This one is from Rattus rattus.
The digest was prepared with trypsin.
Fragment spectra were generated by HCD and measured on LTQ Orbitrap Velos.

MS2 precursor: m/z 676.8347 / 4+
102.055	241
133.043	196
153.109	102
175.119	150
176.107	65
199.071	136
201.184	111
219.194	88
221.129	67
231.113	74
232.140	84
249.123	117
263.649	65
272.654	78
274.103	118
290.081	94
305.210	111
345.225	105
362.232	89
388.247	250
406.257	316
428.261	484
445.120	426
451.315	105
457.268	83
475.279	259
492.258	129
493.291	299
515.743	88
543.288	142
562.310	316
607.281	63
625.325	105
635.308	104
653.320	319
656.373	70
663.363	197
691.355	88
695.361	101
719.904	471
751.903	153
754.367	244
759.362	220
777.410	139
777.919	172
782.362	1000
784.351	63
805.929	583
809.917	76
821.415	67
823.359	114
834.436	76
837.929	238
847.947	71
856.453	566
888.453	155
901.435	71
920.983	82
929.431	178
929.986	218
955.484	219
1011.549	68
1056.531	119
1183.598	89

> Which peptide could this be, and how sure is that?
(+304.21)-TSC(+57.02)EFTGDILRTPVSEDM(+15.99)LGR [0.99]

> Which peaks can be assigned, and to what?
175.119 → y1
232.140 → y2
345.225 → y3
492.258 → y4
607.281 → y5
823.359 → y7
695.361 → y12²⁺
751.903 → y13²⁺
837.929 → y15²⁺
888.453 → y16²⁺
406.257 → b1
493.291 → b2
653.320 → b3
782.362 → b4
929.431 → b5
428.261 → y4-CH4SO
543.288 → y5-CH4SO
759.362 → y7-CH4SO
955.484 → y9-CH4SO
1056.531 → y10-CH4SO
663.363 → y12-CH4SO²⁺
719.904 → y13-CH4SO²⁺
805.929 → y15-CH4SO²⁺
856.453 → y16-CH4SO²⁺
475.279 → b2-H2O
635.308 → b3-H2O
625.325 → a3
754.367 → a4
901.435 → a5
274.103 → int(TGD)
102.055 → Imm-E
133.043 → Imm-C(cam)
305.210 → cleaved tag

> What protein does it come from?
V-type proton ATPase subunit B, brain isoform (Atp6v1b2, P62815, Rattus norvegicus), residues 110 to 130.

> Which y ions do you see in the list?
y1, y2, y3, y4, y5, y7, y12, y13, y15 and y16.

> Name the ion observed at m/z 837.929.
What appears at m/z 837.929 is y15²⁺, namely the last 15 residues (GDILRTPVSEDMLGR), charge 2+.